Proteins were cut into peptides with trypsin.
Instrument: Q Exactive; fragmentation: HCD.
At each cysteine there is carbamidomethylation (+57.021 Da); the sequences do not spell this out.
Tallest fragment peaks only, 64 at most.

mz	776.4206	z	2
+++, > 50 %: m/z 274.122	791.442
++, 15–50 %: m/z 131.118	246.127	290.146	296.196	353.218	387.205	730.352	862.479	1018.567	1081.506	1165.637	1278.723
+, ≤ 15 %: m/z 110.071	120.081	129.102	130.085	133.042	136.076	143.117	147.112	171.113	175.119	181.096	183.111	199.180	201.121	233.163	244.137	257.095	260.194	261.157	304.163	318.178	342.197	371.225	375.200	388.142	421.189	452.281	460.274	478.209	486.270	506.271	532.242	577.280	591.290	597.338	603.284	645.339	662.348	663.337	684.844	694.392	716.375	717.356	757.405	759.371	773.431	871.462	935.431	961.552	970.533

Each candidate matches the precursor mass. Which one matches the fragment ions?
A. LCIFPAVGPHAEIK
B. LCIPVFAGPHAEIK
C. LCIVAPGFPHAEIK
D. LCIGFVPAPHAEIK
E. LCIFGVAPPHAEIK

Result: E, LCIFGVAPPHAEIK.

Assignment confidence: 99%
Peak labels: 147.112 = y1; 260.194 = y2; 460.274 = y4; 597.338 = y5; 694.392 = y6; 791.442 = y7; 862.479 = y8; 961.552 = y9; 1018.567 = y10; 1165.637 = y11; 1278.723 = y12; 274.122 = b2; 387.205 = b3; 591.290 = b5; 129.102 = y1-H2O; 130.085 = y1-NH3; 371.225 = y3-H2O; 773.431 = y7-H2O; 246.127 = a2; 143.117 = internal VA-CO; 171.113 = internal VA; 233.163 = internal IF-CO; 261.157 = internal IF; 304.163 = internal FGV; 375.200 = internal FGVA; 421.189 = internal CIF; 478.209 = internal CIFG; 645.339 = internal PPHAEI; 110.071 = immonium H; 120.081 = immonium F; 133.042 = immonium C(cam)